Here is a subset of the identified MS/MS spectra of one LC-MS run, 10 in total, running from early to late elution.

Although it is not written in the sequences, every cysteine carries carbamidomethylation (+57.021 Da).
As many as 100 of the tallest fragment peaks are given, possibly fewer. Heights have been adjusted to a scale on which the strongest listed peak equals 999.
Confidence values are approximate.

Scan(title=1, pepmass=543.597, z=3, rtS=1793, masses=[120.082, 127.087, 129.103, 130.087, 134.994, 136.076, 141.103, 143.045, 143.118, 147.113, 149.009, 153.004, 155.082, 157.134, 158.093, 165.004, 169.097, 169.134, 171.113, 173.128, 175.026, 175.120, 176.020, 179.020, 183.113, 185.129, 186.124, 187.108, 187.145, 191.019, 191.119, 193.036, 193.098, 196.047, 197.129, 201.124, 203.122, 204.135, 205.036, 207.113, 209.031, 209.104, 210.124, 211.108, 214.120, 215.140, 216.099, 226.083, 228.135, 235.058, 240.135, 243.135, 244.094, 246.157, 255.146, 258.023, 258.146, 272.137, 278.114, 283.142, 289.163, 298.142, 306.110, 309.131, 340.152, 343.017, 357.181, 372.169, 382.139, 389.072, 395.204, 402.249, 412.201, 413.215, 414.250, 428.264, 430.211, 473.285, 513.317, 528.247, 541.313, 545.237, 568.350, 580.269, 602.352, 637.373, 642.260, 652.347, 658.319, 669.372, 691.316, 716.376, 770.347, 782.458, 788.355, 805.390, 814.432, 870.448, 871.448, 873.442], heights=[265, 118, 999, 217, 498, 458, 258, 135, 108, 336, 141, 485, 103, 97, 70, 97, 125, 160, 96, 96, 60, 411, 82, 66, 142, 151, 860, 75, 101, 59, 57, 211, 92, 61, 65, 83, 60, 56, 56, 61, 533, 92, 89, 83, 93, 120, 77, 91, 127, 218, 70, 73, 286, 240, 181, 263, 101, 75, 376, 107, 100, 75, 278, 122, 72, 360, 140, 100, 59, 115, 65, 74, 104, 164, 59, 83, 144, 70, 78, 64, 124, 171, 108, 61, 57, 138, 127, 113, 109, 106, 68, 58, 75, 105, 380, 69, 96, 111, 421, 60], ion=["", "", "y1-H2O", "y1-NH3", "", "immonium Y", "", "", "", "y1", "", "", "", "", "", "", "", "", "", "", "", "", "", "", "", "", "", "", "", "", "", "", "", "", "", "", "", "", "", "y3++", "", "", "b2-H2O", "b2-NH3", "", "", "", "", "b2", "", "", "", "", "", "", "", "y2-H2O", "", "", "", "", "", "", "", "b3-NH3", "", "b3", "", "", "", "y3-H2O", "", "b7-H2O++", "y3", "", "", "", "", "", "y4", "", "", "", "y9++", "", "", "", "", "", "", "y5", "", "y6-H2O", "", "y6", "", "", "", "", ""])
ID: INELYAHPYDHEK, 0.99
Explained intensity: 23%; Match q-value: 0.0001; Protein: PAS domain-containing protein (KsCSTR_37700, Q1Q657); Organism: Kuenenia stuttgartiensis; Residues the ladder does not order: I1-N2, Y5-H7, H11-E12

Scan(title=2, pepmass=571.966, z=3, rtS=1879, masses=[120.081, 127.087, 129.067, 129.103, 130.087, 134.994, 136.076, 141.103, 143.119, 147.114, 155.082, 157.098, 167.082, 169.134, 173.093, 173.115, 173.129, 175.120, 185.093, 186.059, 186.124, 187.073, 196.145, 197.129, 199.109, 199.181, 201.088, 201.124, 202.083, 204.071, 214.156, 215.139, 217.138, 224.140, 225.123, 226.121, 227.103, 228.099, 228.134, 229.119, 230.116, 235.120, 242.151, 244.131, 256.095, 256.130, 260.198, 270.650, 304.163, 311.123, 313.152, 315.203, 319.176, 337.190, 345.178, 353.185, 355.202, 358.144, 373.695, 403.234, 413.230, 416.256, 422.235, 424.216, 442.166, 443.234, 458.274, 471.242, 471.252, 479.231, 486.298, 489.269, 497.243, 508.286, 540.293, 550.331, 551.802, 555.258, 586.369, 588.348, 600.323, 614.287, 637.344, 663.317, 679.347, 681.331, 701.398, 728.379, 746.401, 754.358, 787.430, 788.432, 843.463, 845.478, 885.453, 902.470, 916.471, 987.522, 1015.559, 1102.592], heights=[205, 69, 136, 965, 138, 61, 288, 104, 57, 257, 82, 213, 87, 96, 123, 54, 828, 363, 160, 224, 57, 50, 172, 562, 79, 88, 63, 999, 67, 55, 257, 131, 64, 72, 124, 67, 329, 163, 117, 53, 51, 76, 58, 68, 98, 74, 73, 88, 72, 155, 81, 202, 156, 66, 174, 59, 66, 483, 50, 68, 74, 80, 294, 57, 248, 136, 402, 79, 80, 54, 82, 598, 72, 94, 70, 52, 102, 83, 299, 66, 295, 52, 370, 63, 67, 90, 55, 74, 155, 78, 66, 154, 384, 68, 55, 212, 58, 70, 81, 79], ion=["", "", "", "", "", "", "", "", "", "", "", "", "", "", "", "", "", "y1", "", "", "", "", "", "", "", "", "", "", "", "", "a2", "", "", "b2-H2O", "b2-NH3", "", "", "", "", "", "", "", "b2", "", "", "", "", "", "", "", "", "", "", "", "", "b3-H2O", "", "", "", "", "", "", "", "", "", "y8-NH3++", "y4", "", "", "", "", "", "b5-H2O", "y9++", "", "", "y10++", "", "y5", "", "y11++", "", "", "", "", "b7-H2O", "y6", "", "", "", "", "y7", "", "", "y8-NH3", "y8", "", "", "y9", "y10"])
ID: QIEGSPSLNSDKPVSR, 0.99
Explained intensity: 19%; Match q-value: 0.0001; Protein: PRC-barrel domain protein (KsCSTR_04220, Q1PXQ6); Organism: Kuenenia stuttgartiensis; Residues the ladder does not order: Q1-I2, E3-S5, P13-S15
Likely interfering peptide: GVAEEELTPAK (2+), giving 147.114 (y1); 157.098 (b2); 228.134 (b3); 315.203 (y3); 416.256 (y4); 916.471 (y8)

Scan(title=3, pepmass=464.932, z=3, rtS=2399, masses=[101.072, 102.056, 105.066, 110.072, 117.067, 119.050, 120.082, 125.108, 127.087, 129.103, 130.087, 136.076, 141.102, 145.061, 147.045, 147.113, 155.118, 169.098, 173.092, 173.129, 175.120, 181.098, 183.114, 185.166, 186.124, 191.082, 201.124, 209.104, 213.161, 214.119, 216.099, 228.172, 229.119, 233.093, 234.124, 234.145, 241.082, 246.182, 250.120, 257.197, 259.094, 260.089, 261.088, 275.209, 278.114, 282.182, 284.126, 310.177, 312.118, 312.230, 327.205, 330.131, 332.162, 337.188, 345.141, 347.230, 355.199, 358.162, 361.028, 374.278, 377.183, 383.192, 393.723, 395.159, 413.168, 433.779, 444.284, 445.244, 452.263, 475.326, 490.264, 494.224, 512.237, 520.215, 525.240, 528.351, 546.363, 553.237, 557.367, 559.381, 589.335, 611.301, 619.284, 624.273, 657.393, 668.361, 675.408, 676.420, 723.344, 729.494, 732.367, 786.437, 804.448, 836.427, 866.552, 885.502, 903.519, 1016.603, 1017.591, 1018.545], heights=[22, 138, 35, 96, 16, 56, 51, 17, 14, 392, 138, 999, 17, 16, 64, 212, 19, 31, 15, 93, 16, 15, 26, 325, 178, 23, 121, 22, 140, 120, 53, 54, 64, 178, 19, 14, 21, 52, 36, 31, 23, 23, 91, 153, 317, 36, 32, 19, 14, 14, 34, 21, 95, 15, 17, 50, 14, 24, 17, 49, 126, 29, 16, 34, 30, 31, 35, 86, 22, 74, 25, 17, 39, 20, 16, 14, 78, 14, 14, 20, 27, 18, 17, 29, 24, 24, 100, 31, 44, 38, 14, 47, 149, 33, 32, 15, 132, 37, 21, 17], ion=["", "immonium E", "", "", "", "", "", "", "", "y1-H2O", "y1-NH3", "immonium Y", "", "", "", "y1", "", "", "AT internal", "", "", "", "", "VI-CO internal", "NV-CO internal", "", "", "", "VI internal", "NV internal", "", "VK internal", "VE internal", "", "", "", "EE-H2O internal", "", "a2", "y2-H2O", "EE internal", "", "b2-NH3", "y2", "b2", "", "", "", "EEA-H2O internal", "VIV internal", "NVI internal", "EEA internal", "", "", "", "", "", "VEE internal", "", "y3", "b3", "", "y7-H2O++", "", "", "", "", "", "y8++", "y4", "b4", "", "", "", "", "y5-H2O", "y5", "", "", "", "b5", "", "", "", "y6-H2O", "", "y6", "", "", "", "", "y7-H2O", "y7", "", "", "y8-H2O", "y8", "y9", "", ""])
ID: YNVIVEEATVKK, 0.99
Explained intensity: 68%; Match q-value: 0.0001; Protein: Exported protein (KsCSTR_37890, Q1Q637); Organism: Kuenenia stuttgartiensis; Residues the ladder does not order: Y1-N2
Likely interfering peptide: LSQEAHAVLVTVK (3+), giving 201.124 (b2); 246.182 (y2); 347.230 (y3); 559.381 (y5); 729.494 (y7); 836.427 (b8); 866.552 (y8)

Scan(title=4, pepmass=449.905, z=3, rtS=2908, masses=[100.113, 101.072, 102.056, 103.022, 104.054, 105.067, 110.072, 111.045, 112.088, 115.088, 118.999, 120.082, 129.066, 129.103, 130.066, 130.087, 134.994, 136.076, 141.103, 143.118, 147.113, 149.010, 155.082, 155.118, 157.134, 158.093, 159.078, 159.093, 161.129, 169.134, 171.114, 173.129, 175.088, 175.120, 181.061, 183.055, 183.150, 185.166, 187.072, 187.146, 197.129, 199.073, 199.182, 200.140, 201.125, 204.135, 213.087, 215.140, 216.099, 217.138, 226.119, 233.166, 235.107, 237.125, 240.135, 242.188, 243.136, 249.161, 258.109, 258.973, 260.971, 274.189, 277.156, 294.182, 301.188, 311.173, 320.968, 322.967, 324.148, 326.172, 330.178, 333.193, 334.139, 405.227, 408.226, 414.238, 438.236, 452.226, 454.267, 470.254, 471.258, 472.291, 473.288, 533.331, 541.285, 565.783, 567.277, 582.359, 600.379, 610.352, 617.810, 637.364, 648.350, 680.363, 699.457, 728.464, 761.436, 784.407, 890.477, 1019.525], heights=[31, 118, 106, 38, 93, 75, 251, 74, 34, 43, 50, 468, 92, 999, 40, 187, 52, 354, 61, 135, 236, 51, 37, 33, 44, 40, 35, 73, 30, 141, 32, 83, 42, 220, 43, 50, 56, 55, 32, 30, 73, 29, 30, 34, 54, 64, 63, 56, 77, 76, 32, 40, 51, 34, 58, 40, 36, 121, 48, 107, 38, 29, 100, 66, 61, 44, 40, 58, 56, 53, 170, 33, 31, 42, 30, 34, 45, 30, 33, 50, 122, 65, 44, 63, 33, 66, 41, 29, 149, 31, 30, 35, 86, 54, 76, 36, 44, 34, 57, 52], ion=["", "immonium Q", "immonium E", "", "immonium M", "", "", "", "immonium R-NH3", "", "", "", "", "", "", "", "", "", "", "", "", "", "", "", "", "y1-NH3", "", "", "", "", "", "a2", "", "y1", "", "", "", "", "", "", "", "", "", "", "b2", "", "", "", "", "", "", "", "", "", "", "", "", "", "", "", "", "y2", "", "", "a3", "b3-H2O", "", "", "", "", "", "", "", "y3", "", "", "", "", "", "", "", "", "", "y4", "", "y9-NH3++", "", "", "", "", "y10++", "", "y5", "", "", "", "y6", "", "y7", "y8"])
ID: LSQEEIDKMVR, 0.90
Explained intensity: 17%; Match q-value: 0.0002; Protein: Chaperone protein DnaK (hsp70, Q1Q6N6); Organism: Kuenenia stuttgartiensis; Residues the ladder does not order: none

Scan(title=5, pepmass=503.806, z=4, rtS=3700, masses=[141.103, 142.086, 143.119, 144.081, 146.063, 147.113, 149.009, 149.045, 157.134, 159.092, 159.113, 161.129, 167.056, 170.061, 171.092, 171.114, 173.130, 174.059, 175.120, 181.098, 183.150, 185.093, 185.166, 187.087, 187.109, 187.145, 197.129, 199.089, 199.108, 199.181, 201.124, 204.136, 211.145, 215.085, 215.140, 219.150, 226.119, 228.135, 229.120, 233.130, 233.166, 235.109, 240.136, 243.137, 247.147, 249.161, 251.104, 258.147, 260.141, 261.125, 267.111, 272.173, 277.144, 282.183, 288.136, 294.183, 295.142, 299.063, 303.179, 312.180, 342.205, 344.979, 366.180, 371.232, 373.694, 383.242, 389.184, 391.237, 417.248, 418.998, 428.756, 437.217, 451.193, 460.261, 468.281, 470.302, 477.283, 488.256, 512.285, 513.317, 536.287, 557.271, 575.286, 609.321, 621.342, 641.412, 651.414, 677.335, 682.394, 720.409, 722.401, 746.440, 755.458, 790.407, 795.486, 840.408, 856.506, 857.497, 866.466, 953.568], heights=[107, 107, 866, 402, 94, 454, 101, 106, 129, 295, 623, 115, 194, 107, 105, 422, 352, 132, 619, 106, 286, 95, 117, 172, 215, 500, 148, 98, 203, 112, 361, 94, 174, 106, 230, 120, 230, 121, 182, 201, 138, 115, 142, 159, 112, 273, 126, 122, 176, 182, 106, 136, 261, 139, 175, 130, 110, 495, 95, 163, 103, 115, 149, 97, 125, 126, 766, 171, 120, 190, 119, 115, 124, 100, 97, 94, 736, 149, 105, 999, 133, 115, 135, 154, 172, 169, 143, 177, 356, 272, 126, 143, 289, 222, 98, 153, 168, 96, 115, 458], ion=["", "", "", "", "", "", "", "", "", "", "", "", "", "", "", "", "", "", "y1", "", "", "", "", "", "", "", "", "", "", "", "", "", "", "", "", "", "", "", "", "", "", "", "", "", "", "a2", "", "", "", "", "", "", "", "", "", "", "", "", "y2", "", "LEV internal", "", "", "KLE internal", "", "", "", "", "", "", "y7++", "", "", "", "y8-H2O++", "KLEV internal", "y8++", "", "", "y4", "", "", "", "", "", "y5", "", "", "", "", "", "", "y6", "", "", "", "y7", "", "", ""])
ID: IYKLEVVTIPTNKPLQR, 0.99
Explained intensity: 19%; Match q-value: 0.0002; Protein: Protein translocase subunit SecA (secA, Q1PUK6); Organism: Kuenenia stuttgartiensis; Residues the ladder does not order: I1-I9, P14-L15

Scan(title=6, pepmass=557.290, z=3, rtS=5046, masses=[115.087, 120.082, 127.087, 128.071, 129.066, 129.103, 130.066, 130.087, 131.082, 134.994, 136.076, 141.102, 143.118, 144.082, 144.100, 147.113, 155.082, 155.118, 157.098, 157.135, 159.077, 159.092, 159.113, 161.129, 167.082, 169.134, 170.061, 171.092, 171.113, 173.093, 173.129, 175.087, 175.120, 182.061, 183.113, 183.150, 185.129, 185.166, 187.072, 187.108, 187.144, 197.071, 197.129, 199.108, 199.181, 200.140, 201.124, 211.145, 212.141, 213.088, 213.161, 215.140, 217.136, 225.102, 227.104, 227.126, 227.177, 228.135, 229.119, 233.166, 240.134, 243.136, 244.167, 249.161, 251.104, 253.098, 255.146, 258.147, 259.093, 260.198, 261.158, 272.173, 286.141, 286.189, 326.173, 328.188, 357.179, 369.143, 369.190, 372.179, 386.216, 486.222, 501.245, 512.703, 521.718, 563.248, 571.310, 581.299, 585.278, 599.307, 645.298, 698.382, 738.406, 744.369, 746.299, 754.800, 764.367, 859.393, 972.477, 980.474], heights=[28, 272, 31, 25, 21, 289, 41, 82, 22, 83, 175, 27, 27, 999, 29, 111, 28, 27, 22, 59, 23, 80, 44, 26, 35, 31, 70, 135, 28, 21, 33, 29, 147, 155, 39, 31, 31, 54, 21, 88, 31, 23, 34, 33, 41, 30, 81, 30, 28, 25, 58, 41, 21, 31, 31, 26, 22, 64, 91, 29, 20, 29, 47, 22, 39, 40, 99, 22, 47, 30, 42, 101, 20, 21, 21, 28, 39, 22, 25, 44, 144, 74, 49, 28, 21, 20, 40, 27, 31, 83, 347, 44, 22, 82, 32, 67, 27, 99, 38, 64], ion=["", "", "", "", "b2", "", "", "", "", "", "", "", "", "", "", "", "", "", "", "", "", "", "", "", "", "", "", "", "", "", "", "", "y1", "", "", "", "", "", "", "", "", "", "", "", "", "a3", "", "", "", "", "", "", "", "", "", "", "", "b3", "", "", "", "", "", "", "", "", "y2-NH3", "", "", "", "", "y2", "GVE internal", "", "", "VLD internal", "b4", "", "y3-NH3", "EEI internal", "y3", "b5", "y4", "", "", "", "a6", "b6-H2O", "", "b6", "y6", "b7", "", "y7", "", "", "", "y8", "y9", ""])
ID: AGVEEIVLDVSGDNPR, 0.90
Explained intensity: 26%; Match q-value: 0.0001; Residues the ladder does not order: A1-G2, S11-G12

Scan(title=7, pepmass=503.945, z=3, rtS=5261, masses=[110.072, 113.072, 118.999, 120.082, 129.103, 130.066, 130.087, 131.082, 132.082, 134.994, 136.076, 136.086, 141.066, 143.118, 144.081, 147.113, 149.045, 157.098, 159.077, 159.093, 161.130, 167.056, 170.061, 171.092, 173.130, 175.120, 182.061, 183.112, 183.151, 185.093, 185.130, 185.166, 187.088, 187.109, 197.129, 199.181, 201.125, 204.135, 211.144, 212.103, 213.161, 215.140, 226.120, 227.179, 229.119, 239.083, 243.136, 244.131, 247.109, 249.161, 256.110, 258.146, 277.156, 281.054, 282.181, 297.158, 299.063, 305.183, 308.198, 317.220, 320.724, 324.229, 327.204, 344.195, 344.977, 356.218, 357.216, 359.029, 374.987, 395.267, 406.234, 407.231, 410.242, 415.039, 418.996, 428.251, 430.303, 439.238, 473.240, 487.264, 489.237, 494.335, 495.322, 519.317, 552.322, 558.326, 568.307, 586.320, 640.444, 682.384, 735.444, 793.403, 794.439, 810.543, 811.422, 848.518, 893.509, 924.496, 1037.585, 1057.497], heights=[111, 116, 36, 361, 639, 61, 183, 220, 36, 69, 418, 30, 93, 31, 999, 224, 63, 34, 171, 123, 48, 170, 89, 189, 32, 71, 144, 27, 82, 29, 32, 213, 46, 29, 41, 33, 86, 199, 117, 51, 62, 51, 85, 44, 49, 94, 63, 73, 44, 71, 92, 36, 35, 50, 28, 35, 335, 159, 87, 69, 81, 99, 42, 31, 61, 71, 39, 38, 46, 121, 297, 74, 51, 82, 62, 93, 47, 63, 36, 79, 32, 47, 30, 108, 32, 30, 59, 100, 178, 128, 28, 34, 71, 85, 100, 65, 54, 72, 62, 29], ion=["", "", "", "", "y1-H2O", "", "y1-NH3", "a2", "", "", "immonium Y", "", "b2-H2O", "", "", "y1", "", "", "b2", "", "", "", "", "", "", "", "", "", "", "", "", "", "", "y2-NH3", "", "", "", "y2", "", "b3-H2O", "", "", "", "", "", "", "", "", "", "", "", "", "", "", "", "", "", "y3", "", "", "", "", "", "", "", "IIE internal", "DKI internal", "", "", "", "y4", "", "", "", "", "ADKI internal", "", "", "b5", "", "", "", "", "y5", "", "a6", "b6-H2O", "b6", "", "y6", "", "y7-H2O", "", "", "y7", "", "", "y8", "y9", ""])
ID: GTADKIIEYITTGK, 0.99
Explained intensity: 36%; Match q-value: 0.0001; Protein: DNA polymerase beta (polX, Q1Q353); Organism: Kuenenia stuttgartiensis; Residues the ladder does not order: G1-T2, A3-K5

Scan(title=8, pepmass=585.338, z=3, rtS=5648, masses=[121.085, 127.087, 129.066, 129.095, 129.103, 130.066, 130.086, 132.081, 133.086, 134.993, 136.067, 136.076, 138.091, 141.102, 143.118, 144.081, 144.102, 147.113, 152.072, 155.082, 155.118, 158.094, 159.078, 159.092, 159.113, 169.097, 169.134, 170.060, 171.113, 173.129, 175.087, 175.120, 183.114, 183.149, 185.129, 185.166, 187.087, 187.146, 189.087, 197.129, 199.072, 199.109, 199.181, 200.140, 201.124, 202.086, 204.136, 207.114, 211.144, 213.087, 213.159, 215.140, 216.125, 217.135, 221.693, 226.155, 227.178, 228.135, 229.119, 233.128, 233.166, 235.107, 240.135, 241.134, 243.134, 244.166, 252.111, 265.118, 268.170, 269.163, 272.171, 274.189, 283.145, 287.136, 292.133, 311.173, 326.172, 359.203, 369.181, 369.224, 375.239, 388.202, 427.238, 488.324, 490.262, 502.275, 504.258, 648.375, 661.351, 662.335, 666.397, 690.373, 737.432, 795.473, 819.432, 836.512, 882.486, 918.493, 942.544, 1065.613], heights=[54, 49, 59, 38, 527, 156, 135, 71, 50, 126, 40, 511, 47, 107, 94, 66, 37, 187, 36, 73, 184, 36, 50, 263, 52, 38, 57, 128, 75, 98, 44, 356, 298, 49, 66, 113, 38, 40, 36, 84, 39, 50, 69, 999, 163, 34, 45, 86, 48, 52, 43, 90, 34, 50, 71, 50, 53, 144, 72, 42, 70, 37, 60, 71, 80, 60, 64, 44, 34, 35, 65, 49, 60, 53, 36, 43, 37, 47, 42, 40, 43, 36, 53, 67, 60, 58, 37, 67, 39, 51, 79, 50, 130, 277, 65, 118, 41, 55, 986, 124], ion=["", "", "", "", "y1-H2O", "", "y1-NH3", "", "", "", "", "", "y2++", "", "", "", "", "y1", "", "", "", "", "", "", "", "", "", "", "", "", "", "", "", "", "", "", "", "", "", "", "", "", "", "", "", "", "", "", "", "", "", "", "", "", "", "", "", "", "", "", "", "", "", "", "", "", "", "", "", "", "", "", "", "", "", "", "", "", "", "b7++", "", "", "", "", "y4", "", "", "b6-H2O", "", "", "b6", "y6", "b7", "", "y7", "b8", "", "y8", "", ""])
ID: GRPLLEAVVESITNQK, 0.90
Explained intensity: 15%; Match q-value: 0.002; Protein: Na+-translocating membrane potential-generating system MpsC domain-containing protein (KsCSTR_09550, Q1PYZ7); Organism: Kuenenia stuttgartiensis; Residues the ladder does not order: G1-E6, S11-I12, T13-N14

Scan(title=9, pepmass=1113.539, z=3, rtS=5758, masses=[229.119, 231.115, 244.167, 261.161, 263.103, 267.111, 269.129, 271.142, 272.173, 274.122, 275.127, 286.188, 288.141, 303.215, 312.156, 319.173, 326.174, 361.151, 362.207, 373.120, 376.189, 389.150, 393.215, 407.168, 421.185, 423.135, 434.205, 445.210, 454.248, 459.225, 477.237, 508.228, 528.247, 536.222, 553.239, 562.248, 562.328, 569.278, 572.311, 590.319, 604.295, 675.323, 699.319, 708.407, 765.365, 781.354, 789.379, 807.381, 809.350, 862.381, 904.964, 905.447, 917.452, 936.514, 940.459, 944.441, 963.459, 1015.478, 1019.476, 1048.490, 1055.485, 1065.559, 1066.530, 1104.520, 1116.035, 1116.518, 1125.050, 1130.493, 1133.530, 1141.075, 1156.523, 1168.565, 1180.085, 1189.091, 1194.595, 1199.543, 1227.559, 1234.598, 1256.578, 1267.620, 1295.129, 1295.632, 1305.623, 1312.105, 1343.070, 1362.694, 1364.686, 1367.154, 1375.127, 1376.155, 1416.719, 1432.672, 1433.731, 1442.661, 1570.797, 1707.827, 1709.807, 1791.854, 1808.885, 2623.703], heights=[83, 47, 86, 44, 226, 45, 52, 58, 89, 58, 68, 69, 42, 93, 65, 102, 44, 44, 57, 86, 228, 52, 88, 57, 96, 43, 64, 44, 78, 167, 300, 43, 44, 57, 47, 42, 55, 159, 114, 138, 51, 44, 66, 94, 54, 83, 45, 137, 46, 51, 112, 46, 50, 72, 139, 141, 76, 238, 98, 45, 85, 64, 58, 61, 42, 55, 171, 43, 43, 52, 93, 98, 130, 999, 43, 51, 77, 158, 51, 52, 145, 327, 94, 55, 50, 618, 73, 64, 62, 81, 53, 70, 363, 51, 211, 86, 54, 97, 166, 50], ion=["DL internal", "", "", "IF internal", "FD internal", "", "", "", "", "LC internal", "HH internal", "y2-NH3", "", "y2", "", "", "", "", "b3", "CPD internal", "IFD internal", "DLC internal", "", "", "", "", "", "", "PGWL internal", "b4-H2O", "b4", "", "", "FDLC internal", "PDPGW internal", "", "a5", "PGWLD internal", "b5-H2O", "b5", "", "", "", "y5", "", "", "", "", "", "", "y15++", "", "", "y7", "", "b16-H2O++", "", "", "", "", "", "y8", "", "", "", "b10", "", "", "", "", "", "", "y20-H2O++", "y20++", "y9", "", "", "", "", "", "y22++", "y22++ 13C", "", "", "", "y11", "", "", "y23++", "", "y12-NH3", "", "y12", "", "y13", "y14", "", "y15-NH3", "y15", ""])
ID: TIFDLCPDPGWLDTHHAPAEEVEYIERK, 0.99
Explained intensity: 59%; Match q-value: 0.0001; Residues the ladder does not order: T1-F3, P7-D8, P9-G10, W11-D13, P18-A19, V22-E23, Y24-E26, R27-K28

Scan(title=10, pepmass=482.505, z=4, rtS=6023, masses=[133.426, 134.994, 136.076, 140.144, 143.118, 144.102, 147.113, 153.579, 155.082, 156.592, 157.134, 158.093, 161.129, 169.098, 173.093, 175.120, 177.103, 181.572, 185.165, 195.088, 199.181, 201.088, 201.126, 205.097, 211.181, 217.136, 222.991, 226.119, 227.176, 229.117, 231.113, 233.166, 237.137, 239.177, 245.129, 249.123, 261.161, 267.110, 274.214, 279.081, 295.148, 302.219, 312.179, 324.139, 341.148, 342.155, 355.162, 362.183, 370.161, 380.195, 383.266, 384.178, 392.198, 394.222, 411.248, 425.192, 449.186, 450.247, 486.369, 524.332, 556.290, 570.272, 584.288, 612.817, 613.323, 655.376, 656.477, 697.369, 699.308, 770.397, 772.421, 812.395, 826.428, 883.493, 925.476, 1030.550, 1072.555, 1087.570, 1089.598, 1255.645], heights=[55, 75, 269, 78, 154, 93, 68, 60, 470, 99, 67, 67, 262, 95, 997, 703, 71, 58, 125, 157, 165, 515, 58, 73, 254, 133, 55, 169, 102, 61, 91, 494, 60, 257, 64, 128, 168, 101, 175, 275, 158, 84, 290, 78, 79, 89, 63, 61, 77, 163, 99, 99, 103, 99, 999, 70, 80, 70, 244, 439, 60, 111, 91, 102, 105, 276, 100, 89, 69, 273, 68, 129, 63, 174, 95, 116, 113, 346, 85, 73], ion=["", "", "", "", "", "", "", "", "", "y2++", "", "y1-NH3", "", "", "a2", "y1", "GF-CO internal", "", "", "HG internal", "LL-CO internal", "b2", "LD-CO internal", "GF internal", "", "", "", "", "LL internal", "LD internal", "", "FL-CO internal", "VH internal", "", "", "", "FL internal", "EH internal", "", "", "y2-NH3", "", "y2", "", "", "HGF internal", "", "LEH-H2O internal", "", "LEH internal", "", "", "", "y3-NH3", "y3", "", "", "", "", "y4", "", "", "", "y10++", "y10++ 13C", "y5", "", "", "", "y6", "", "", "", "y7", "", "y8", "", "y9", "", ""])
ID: AEFLLEHGFLDMIVHR, 0.99
Explained intensity: 57%; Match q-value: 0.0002; Protein: Acetyl-coenzyme A carboxylase carboxyl transferase subunit beta (accD, Q1PZ78); Organism: Kuenenia stuttgartiensis; Residues the ladder does not order: A1-E2, F3-E6

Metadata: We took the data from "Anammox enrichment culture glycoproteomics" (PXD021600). Organisms in this study: Candidatus Kuenenia stuttgartensis and Candidatus Brocadia sapporoensis. Sample conditions: material: enrichment culture biomass. Enzymatic digestion was performed using trypsin. Instrument and fragmentation method: Q Exactive, HCD.